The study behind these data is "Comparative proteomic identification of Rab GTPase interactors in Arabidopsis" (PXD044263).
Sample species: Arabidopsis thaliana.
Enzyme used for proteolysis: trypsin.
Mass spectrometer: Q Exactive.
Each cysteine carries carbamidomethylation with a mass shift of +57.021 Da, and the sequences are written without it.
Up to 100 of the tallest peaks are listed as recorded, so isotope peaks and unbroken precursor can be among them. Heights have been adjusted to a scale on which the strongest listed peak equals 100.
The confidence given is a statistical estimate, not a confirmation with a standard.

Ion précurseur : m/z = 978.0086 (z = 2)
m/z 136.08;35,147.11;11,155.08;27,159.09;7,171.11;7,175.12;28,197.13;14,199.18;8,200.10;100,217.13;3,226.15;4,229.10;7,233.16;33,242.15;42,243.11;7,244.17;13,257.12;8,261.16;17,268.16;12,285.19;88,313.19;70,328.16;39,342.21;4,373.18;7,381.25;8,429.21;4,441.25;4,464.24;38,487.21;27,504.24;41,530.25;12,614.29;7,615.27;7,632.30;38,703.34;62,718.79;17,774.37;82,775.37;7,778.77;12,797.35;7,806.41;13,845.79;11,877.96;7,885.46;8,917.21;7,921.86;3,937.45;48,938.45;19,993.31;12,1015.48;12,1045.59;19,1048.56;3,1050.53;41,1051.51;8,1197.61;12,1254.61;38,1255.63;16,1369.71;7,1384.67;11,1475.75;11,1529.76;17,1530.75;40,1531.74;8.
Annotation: 136.08 immonium Y | 147.11 y1 | 171.11 internal IG | 200.10 b3 | 242.15 internal GAI | 243.11 internal QN | 285.19 a4 | 313.19 b4 | 373.18 y3-NH3 | 487.21 y4-NH3 | 504.24 y4 | 614.29 y5-H2O | 615.27 y5-NH3 | 632.30 y5 | 703.34 y6 | 774.37 y7 | 937.45 y8 | 938.45 y8 13C | 1050.53 y9 | 1197.61 y10 | 1254.61 y11 | 1384.67 y12-NH3 | 1529.76 y14
Proposed peptide: AGAIIGAFGFLYAAQNQDK, 0.99
Mods: none
Precursor error: +4.0 ppm
Cleavages seen: 12 of 18
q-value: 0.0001
Protein match: Probable inorganic phosphate transporter 1-2 (PHT1-2, Q96243)
Taxon: Arabidopsis thaliana
Neutral mass: 1954.003 Da
Residues whose order the peaks leave open: A1-A3, G6-F8, N16-D18